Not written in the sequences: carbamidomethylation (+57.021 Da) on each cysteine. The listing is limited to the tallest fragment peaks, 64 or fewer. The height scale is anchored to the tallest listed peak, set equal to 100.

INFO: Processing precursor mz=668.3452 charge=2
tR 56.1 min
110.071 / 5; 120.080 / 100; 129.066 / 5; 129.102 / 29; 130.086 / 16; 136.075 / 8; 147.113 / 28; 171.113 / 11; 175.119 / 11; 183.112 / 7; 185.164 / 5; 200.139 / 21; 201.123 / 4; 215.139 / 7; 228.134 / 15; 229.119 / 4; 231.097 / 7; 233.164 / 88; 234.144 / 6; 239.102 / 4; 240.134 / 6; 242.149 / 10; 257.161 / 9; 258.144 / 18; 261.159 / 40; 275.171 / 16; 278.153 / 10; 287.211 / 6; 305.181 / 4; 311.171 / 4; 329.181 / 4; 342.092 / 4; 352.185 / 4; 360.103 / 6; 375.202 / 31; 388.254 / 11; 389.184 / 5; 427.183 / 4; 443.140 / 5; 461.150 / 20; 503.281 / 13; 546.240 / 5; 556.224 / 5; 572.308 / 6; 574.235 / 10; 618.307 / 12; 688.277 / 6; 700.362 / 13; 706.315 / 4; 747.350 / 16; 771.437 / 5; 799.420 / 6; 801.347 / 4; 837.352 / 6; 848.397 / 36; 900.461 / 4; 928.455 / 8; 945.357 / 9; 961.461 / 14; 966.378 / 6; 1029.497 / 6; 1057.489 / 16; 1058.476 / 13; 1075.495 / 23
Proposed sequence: FLNLTEN[Deamidated]DIQK (0.99)
PTMs: deamidation on N7
Formula: C59H94N14O21
Monoisotopic mass: 1334.6718 Da
Bond coverage: 9 of 10
Source protein: Lymphocyte cytosolic protein 2 (LCP2, Q13094)
Protein positions: 46-56
Protein's organism: Homo sapiens
Precursor neutral mass: 1334.676 Da
Stretches of unproven order: F1-L2
Ion assignments:
| m/z | ion |
|---|---|
| 120.080 | F immonium |
| 129.102 | y1-H2O |
| 130.086 | y1-NH3 |
| 147.113 | y1 |
| 200.139 | int. LN-CO |
| 201.123 | int. DI-CO |
| 215.139 | int. LT |
| 228.134 | int. LN |
| 229.119 | int. DI |
| 231.097 | int. TE |
| 233.164 | a2 |
| 242.149 | int. IQ |
| 257.161 | y2-H2O |
| 258.144 | y2-NH3 |
| 261.159 | b2 |
| 275.171 | y2 |
| 311.171 | int. NLT-H2O |
| 329.181 | int. NLT |
| 342.092 | int. EN[Deamidated]D-H2O |
| 360.103 | int. EN[Deamidated]D |
| 375.202 | b3 |
| 388.254 | y3 |
| 461.150 | int. TEN[Deamidated]D |
| 503.281 | y4 |
| 572.308 | b5-NH3 |
| 618.307 | y5 |
| 700.362 | b6-H2O |
| 747.350 | y6 |
| 848.397 | y7 |

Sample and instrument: The specimen is from Homo sapiens. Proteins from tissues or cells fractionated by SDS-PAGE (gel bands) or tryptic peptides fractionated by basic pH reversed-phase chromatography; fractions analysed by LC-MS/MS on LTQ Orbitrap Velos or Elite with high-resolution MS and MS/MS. Sample conditions: clinical group: histologically normal; time: adult; material: CD8+ T cells; extract: basic reversed-phase peptide fractionation; method: basic reversed-phase fractionation, LTQ Orbitrap Elite; fraction: 18. Cleavage enzyme: trypsin. Fragmentation was done with HCD.